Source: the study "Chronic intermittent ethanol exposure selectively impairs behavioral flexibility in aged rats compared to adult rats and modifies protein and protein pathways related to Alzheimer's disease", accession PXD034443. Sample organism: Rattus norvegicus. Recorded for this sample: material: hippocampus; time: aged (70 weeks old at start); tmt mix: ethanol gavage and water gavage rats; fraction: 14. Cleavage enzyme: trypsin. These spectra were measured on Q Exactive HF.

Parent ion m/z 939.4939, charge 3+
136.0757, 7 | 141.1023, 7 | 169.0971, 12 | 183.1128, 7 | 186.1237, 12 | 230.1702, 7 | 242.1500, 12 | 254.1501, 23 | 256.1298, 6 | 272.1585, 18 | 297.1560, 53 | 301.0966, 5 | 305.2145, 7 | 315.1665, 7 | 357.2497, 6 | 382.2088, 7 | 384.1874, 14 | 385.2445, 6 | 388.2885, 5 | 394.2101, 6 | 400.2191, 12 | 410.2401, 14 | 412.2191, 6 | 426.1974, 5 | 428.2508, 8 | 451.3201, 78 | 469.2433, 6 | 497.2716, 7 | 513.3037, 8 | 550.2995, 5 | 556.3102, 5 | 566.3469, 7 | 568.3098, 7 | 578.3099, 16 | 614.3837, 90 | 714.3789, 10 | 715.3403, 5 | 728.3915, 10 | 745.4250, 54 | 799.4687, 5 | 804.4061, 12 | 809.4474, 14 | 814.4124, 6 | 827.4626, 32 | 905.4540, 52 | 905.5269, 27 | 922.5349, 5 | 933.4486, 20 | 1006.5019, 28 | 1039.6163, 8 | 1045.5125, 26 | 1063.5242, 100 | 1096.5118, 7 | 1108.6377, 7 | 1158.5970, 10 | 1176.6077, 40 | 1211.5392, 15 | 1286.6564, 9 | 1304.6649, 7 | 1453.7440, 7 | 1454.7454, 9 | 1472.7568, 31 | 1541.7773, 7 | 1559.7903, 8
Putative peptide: ISALQSAGVIVSMSPAQLGTC(cam)MYK(tmtpro)
Estimated probability: 0.99
Calculated mass: 2815.4607 Da
Precursor error: -0.3 ppm
Explained intensity: 80%
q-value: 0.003
Source protein: Succinate--CoA ligase [ADP/GDP-forming] subunit alpha, mitochondrial (Suclg1, P13086)
Location: 315-338
Taxon: Rattus norvegicus
Order not fixed by the main ion series: I1-A3, S6-G8, I10-V11, S12-M13, P15-A16
Ions assigned: 1063.52 (y6); 614.38 (y2); 451.32 (y1); 745.43 (y3); 297.16 (int PAQ); 905.45 (y4); 1176.61 (y7); 827.46 (b9); 1472.76 (y10); 1006.50 (y5); 1045.51 (y6-H2O); 254.15 (b3-H2O); 272.16 (b3); 410.24 (int PAQL); 809.45 (b9-H2O); 384.19 (int SPAQ); 169.10 (int PA); 400.22 (int SALQ); 242.15 (int LQ); 728.39 (b8); 1158.60 (y7-H2O); 1286.66 (y8-H2O); 1454.75 (y10-H2O); 1559.79 (y11); 1039.62 (b11); 513.30 (b5); 136.08 (immonium Y); 141.10 (int PA-CO); 305.21 (cleaved tag); 315.17 (int SAGV); 183.11 (b2-H2O); 568.31 (int PAQLGT); 1541.78 (y11-H2O); 1108.64 (b12-H2O); 1304.66 (y8); 357.25 (a4); 385.24 (b4); 256.13 (int SPA); 799.47 (a9); 922.53 (b10-H2O)